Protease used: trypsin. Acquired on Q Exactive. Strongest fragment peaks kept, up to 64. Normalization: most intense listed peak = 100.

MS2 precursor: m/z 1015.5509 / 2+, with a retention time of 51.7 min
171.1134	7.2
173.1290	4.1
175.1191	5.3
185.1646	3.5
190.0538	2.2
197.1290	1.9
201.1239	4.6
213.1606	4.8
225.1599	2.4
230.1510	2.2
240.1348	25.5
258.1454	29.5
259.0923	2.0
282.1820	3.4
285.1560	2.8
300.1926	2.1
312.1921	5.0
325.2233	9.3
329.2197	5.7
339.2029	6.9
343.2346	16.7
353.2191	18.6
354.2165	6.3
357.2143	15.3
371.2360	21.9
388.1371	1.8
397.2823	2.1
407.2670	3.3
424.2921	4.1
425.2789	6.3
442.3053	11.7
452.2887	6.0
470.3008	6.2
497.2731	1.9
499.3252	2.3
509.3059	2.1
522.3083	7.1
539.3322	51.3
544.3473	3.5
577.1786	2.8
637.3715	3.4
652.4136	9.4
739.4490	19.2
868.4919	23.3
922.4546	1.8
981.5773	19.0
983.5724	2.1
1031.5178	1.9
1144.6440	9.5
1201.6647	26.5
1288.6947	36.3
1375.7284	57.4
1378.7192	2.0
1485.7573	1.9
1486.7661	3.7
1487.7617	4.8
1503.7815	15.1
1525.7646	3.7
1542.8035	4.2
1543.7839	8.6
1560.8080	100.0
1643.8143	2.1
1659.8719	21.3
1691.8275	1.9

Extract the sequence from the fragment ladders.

With m/z 1015.5509 and charge 2+, the precursor has a neutral mass of 2029.087 Da.

The y series goes from the C-terminus, and its starting value is water plus a proton (19.018):
y1 175.1191: +156.1013 = R
y ion 539.3322: +364.2131 = an unread stretch
y ion 652.4136: +113.0814 = L/I
y ion 739.4490: +87.0354 = S
y ion 868.4919: +129.0429 = E
y ion 981.5773: +113.0854 = L/I
y ion 1144.6440: +163.0667 = Y
y ion 1201.6647: +57.0207 = G
y ion 1288.6947: +87.0300 = S
y ion 1375.7284: +87.0337 = S
y ion 1503.7815: +128.0531 = Q
y ion 1560.8080: +57.0265 = G
Subtract the last y ion from the whole peptide (MH+): 469.29 = an unread stretch

b series, N-terminal residue first, counted from a proton (1.007):
b2 171.1134: +170.1061 = a gap that fits A + V, or G + L/I (order open)
b3 258.1454: +87.0320 = S
b4 371.2360: +113.0906 = L/I
b5 470.3008: +99.0648 = V
b ion 1659.8719: +1189.5711 = an unread stretch
MH+ - H2O - last b ion: 352.21 = an unread stretch

b 1659.8719 plus y 539.3322 differs from the neutral mass plus two protons by 168.10 = a gap that fits A + P (order open)
b 1659.8719 plus y 175.1191 differs from the neutral mass plus two protons by 196.11 = a gap that fits P + V (order open)

Together the steps give <gap 170.1061>SLVGQSSGYLESL<gap 168.10><gap 196.11>R, with each open stretch written as its mass. Each L may be isoleucine.

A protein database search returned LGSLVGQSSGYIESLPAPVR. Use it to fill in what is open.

170.1061 = LG (calculated 170.106)
168.10 = PA (calculated 168.090)
196.11 = PV (calculated 196.121)
The whole peptide comes to 2029.084 Da, against 2029.087 measured.

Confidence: almost certain
Fragment ions: b2 171.11 | internal-SL-CO 173.13 | y1 175.12 | internal-LV-CO 185.16 | internal-PV 197.13 | internal-SL 201.12 | internal-LV 213.16 | a3 230.15 | b3-H2O 240.13 | b3 258.15 | internal-LPA 282.18 | internal-VGQ 285.16 | internal-SLV 300.19 | a4 343.23 | b4-H2O 353.22 | y3-NH3 354.22 | internal-GSLV 357.21 | b4 371.24 | a5 442.31 | b5-H2O 452.29 | b5 470.30 | b6-H2O 509.31 | y5-NH3 522.31 | y5 539.33 | b7-H2O 637.37 | y6 652.41 | y7 739.45 | y8 868.49 | y9 981.58 | b11-H2O 1031.52 | y10 1144.64 | y11 1201.66 | y12 1288.69 | y13 1375.73 | y14-NH3 1486.77 | y14-NH3+i 1487.76 | y14 1503.78 | y15-H2O 1542.80 | y15-NH3 1543.78 | y15 1560.81 | b17 1659.87